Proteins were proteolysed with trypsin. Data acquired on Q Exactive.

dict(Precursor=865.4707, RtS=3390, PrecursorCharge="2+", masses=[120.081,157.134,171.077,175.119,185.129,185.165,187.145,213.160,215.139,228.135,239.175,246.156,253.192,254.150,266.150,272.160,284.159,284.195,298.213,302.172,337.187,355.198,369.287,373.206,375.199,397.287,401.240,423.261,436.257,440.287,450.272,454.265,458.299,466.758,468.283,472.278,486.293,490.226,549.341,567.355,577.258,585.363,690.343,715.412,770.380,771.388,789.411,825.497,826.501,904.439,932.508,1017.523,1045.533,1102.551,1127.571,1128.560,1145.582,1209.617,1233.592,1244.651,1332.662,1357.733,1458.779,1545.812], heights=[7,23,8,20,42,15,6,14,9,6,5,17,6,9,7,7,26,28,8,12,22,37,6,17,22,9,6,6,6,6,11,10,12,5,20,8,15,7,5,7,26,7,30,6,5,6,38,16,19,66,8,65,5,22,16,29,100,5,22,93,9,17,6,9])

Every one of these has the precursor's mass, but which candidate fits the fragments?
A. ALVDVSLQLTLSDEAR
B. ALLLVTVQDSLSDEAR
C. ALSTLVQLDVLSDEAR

Result: C, ALSTLVQLDVLSDEAR.

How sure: firm, 99%
Labelled peaks:
a2+ 157.134
y1+ 175.119
b2+ 185.129
internal LV-CO 185.165
internal TL-CO 187.145
internal LV 213.160
internal TL 215.139
internal VQ 228.135
y2+ 246.156
b3-H2O+ 254.150
b3+ 272.160
internal LST-H2O 284.159
internal LST 302.172
b4-H2O+ 355.198
b4+ 373.206
y3+ 375.199
internal STLV 401.240
a5+ 458.299
b5-H2O+ 468.283
b5+ 486.293
y4+ 490.226
b6-H2O+ 567.355
y5+ 577.258
b6+ 585.363
y6+ 690.343
y7+ 789.411
b8+ 826.501
y8+ 904.439
y9+ 1017.523
y10-H2O+ 1127.571
y10-NH3+ 1128.560
y10+ 1145.582
y11+ 1244.651
y12+ 1357.733
y13+ 1458.779
y14+ 1545.812
Likely also present: LAVLVMGTNDLANELR, charge 2, m/z 864.97; its peaks: b3+ 284.195, y6+ 715.412, y9+ 1045.533, y10+ 1102.551, y11+ 1233.592, y12+ 1332.662